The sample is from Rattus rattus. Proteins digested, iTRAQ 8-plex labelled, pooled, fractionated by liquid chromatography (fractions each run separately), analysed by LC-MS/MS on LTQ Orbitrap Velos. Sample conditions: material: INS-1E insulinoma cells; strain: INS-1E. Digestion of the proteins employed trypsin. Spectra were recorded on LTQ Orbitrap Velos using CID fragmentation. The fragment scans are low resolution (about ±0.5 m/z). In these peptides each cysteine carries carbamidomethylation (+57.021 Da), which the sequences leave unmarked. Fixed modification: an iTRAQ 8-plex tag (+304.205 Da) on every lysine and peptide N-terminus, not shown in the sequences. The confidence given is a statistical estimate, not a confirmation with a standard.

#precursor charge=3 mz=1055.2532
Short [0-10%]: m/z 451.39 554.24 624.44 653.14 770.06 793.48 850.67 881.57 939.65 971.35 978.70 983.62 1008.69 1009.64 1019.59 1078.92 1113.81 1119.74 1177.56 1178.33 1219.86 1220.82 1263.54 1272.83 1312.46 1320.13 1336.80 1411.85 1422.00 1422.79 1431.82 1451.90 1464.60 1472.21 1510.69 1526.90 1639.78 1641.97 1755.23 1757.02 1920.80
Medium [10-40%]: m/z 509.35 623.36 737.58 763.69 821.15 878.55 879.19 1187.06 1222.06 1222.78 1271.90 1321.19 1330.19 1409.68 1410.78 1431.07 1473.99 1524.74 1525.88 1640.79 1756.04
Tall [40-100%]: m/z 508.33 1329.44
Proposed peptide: KIQKDDDGQSESQAVNGK
Assignment confidence: 0.99
Modified residues: only the fixed ones
Formula: C106[13C]28H227N37[15N]4O45
Calculated monoisotopic mass: 3162.7556 Da
Precursor error: -5.6 ppm
Bonds covered: 12 of 17
Protein match: Chromogranin-A (Chga, P10354)
Order not fixed by the main ion series: K4-D5, G8-Q9, S10-Q13
Ion assignments: 451.39 y1 | 508.33 y2 | 509.35 y2 iso1 | 737.58 b1 | 763.69 b5(2+) | 821.15 b6(2+) | 850.67 b2 | 878.55 b7(2+) | 971.35 b9(2+) | 978.70 b3 | 1113.81 b12-H2O(2+) | 1187.06 b13(2+) | 1222.06 b14(2+) | 1271.90 b15(2+) | 1525.88 b5 | 1526.90 b5 iso1 | 1640.79 b6 | 1641.97 b6 iso1 | 1756.04 b7 | 1757.02 b7 iso1